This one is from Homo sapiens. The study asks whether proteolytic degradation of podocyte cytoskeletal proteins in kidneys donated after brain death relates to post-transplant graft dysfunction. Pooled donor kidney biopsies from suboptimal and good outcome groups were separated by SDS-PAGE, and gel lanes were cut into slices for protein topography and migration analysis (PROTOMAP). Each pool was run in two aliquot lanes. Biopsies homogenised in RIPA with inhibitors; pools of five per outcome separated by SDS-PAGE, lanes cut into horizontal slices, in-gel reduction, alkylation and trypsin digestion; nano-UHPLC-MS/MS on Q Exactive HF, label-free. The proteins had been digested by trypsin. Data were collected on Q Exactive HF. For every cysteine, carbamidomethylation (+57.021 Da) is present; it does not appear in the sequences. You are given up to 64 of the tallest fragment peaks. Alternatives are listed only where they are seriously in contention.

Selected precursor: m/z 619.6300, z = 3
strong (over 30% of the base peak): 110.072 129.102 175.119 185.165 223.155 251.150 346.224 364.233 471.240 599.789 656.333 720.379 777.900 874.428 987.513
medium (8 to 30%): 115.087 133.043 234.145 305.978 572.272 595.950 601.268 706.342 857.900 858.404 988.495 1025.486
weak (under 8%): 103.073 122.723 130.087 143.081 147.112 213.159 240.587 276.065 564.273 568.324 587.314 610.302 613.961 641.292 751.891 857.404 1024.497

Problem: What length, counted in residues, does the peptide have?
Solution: Peptide length = 16 residues.

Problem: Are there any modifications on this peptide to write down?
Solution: No modifications to list.

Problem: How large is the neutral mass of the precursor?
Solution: Multiplying (m/z − 1.00728) by 3 gives a neutral mass of 1855.868 Da.

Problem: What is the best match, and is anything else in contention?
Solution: AACDKLAADCAHELRR
Probability correct: 90%

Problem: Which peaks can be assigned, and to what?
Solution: 110.072 (imm H), 656.333 (y11²⁺), 471.240 (y7²⁺), 599.789 (y10²⁺), 720.379 (y12²⁺), 175.119 (y1), 777.900 (y13²⁺), 133.043 (imm C(cam)), 572.272 (y14³⁺), 115.087 (a2), 595.950 (y15³⁺), 857.900 (y14²⁺), 564.273 (y9²⁺), 143.081 (b2), 613.961 (p-NH3³⁺)